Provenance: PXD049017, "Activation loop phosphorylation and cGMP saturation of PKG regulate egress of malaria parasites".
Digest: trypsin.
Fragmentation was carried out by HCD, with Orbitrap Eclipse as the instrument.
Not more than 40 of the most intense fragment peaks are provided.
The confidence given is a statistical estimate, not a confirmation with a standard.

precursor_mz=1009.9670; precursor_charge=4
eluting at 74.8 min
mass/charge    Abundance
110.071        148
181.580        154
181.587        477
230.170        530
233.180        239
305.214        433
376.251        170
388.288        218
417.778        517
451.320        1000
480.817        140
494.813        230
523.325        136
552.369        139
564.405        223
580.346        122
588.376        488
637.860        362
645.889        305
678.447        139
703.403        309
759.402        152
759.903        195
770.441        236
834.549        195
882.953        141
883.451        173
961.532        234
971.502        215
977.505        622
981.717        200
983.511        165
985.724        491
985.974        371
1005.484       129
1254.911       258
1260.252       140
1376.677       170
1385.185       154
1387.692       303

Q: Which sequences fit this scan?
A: (tmtpro)-K(tmtpro)NHGNDQDS(ph)DNDEDEDDDDIIDRNIK(tmtpro)
Chance of being right: 0.99

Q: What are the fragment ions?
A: 110.071 -> H immonium | 305.214 -> cleaved tag | 417.778 -> y4++ | 451.320 -> y1 | 494.813 -> b3++ | 523.325 -> b4++ | 564.405 -> y2 | 580.346 -> b5++ | 588.376 -> y7++ | 637.860 -> b6++ | 645.889 -> y8++ | 678.447 -> y3 | 703.403 -> y9++ | 759.402 -> b8++ | 759.903 -> b8++ M+1 | 834.549 -> y4 | 882.953 -> y12++ | 883.451 -> y12++ M+1

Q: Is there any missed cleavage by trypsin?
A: Yes: after K1 and R23 (2 in all).